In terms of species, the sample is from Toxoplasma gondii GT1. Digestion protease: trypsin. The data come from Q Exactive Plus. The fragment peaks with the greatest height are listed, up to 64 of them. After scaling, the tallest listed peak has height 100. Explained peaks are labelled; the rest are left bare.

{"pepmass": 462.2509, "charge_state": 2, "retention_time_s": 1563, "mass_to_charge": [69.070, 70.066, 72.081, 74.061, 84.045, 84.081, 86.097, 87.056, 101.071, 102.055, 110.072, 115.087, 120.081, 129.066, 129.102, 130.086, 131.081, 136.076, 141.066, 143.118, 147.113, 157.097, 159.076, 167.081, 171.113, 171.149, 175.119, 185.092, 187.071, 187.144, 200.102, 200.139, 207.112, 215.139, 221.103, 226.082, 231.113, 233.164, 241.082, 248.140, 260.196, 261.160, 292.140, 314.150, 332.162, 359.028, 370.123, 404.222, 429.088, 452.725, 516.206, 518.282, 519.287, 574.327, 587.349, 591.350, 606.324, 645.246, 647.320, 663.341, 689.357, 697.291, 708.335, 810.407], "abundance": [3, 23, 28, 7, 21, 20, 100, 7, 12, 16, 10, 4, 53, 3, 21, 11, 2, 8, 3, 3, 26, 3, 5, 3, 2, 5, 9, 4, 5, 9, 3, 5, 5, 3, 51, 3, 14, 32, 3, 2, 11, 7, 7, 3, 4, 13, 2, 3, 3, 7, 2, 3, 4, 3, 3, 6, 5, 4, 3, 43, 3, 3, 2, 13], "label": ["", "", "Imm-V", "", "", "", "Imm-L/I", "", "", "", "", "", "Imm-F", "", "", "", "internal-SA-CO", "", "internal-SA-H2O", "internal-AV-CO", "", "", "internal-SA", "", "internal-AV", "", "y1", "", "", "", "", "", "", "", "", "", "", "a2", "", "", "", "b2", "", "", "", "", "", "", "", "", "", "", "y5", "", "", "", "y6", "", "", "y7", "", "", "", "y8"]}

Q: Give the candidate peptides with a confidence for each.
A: IFGSSSAVR 99%

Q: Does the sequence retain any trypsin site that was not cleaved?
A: No, none.

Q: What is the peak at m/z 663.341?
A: The ion y7 gives the peak at m/z 663.341; it corresponds to the last 7 residues (GSSSAVR), charge 1+.

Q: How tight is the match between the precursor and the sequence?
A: The m/z calculates to 462.2509, so the error is 0.0 ppm.